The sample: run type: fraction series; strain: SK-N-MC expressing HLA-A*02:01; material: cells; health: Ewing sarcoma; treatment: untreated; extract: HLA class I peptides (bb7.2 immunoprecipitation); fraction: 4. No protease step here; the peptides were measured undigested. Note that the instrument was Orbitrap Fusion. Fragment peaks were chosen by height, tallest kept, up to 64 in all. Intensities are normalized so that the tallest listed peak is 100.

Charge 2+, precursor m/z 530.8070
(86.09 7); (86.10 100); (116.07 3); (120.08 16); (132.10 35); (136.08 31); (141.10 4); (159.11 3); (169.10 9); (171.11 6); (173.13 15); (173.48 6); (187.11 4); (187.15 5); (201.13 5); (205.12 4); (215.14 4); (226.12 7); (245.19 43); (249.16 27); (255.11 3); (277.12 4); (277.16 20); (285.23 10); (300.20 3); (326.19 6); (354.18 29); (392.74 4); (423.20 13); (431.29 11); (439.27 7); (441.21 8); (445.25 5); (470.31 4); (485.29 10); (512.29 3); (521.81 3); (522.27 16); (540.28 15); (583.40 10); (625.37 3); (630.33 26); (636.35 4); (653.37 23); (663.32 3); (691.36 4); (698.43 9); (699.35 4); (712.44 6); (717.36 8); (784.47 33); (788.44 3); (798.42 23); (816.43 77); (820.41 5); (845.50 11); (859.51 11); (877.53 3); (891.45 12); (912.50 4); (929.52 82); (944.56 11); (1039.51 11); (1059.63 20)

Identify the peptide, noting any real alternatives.
YLPAGQSVLL
Confidence in the match: very high, 99%

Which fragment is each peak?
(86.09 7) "unknown"; (86.10 100) "Imm-L/I"; (116.07 3) "unknown"; (120.08 16) "unknown"; (132.10 35) "y1"; (136.08 31) "Imm-Y"; (141.10 4) "int. PA-CO"; (159.11 3) "int. SV-CO"; (169.10 9) "int. PA"; (171.11 6) "unknown"; (173.13 15) "unknown"; (173.48 6) "unknown"; (187.11 4) "int. SV"; (187.15 5) "unknown"; (201.13 5) "unknown"; (205.12 4) "unknown"; (215.14 4) "unknown"; (226.12 7) "int. PAG"; (245.19 43) "y2"; (249.16 27) "a2"; (255.11 3) "unknown"; (277.12 4) "unknown"; (277.16 20) "b2"; (285.23 10) "unknown"; (300.20 3) "int. SVL"; (326.19 6) "unknown"; (354.18 29) "int. PAGQ"; (392.74 4) "unknown"; (423.20 13) "unknown"; (431.29 11) "y4"; (439.27 7) "unknown"; (441.21 8) "int. PAGQS"; (445.25 5) "b4"; (470.31 4) "unknown"; (485.29 10) "unknown"; (512.29 3) "unknown"; (521.81 3) "p-H2O^2"; (522.27 16) "unknown"; (540.28 15) "int. PAGQSV"; (583.40 10) "unknown"; (625.37 3) "unknown"; (630.33 26) "b6"; (636.35 4) "unknown"; (653.37 23) "unknown"; (663.32 3) "unknown"; (691.36 4) "unknown"; (698.43 9) "unknown"; (699.35 4) "b7-H2O"; (712.44 6) "unknown"; (717.36 8) "b7"; (784.47 33) "y8"; (788.44 3) "a8"; (798.42 23) "b8-H2O"; (816.43 77) "b8"; (820.41 5) "unknown"; (845.50 11) "unknown"; (859.51 11) "unknown"; (877.53 3) "unknown"; (891.45 12) "unknown"; (912.50 4) "b9-NH3"; (929.52 82) "b9"; (944.56 11) "unknown"; (1039.51 11) "unknown"; (1059.63 20) "unknown"

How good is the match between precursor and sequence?
theoretical_mz=530.8055; error=+2.8 ppm.

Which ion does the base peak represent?
The peak at m/z 86.10 is Imm-L/I: the immonium ion of leucine or isoleucine.

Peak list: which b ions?
b2, b4, b6, b7, b8 and b9.

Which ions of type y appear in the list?
y1, y2, y4 and y8.